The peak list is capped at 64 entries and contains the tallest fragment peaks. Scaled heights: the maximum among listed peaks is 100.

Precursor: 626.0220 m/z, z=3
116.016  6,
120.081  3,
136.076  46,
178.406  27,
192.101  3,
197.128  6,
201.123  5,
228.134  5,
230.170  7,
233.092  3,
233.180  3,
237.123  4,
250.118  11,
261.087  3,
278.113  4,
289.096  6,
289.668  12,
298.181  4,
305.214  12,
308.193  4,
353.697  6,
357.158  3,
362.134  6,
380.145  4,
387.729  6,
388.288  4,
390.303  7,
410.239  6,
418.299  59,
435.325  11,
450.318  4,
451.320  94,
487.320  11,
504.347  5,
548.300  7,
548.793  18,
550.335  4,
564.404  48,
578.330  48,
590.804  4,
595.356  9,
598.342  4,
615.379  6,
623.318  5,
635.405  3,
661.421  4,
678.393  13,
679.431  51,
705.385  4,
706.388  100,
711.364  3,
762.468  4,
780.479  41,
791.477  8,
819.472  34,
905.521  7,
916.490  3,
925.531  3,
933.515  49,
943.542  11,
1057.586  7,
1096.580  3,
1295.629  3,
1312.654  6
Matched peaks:
- y1, 451.320
- y2, 564.404
- y3, 679.431
- y4, 780.479
- y5, 943.542
- y6, 1057.586
- b1, 418.299
- b2, 578.330
- b3, 706.388
- b4, 819.472
- b5, 933.515
- b6, 1096.580
- b8, 1312.654
- y3-H2O, 661.421
- y4-H2O, 762.468
- y5-H2O, 925.531
- b5-NH3, 916.490
- b8-NH3, 1295.629
- a1, 390.303
- a2, 550.335
- a3, 678.393
- a4, 791.477
- a5, 905.521
- int. LN, 228.134
- int. NY-CO, 250.118
- int. NY, 278.113
- int. C[+57.0215]Q, 289.096
- int. YTD-H2O, 362.134
- int. YTD, 380.145
- Y immonium, 136.076
- whole tag, 305.214
Match: [+304.2071]-LC[+57.0215]QLNYTDIK[+304.2071]
Confidence in the match: very strong
PTMs: a TMTpro tag on the N-terminus, carbamidomethylation on C2 and a TMTpro tag on K10 | Molecular formula: C71[13C]14H140N16[15N]4O24S | Precursor error: +1.1 ppm | Bond coverage: 9 of 9 | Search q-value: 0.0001 | From protein: NAD-capped RNA hydrolase NUDT12 (NUDT12, Q9BQG2) | Organism: Homo sapiens

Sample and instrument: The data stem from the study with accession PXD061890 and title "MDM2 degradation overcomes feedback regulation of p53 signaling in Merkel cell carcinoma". The sample under study is from Homo sapiens. Digestion enzyme: trypsin. Instrument and fragmentation method: Orbitrap Fusion Lumos, HCD.